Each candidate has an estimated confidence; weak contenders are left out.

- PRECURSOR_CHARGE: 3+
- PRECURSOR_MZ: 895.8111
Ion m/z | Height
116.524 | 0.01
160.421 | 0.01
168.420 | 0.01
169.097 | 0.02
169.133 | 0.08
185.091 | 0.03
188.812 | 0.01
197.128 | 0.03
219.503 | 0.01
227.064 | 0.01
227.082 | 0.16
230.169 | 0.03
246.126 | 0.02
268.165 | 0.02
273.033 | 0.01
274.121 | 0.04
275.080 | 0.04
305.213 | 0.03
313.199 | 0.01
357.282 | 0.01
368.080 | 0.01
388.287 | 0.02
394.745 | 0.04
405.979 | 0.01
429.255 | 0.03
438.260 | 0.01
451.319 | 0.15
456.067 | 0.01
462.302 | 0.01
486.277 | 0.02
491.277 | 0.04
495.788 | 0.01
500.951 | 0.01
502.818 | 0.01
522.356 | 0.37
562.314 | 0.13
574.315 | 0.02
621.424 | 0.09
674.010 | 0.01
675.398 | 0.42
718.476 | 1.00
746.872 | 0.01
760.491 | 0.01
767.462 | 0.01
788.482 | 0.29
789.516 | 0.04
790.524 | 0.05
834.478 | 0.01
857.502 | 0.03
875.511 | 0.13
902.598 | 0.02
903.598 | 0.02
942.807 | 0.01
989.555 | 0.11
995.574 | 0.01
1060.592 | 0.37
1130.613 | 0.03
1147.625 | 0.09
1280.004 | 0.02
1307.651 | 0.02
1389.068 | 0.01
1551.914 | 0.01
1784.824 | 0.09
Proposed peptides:
1. [TMTpro]-GEAIISNASC[Carbamidomethyl]TTNC[Carbamidomethyl]LAPVAK[TMTpro]: high
Modified residues: a TMTpro tag on the N-terminus, carbamidomethylation on C10, carbamidomethylation on C14 and a TMTpro tag on K20
Molecular formula: C101[13C]14H195N27[15N]4O37S2
Monoisotopic mass: 2684.4123 Da
Explained intensity: 81%
Residues the ladder does not order: G1-E2, T11-C14
Peak identities: 169.10: internal AP; 169.13: internal PV-CO; 197.13: internal PV; 246.13: internal C[Carbamidomethyl]L-CO; 268.17: internal APV; 274.12: internal C[Carbamidomethyl]L; 275.08: internal NC[Carbamidomethyl]; 305.21: cleaved tag; 451.32: y1+; 491.28: b2+; 522.36: y2+; 562.31: b3+; 621.42: y3+; 675.40: b4+; 718.48: y4+; 760.49: a5+; 788.48: b5+; 789.52: y5+; 857.50: b6-H2O+; 875.51: b6+; 902.60: y6+; 903.60: y6+ isotope; 989.56: b7+; 1060.59: b8+; 1147.63: b9+; 1307.65: b10+

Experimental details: The enzyme used for digestion was trypsin. Spectra were acquired on Orbitrap Exploris 480. Fragments with a clear isotope pattern were recalculated as singly charged ions.